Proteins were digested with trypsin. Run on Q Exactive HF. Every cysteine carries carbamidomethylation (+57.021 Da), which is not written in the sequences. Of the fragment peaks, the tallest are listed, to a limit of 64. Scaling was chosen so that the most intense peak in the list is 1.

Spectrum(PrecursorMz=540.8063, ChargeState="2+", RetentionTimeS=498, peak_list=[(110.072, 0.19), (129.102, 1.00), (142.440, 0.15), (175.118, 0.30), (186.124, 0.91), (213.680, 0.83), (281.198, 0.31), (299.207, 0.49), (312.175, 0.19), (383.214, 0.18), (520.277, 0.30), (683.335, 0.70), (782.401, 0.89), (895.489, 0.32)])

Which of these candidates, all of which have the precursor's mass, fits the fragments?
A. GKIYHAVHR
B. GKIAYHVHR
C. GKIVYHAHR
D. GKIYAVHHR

Candidate C.

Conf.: 0.99
Fragment matches: 175.118 [y1], 312.175 [y2], 383.214 [y3], 520.277 [y4], 683.335 [y5], 782.401 [y6], 895.489 [y7], 186.124 [b2], 299.207 [b3], 281.198 [b3-H2O], 110.072 [immonium H]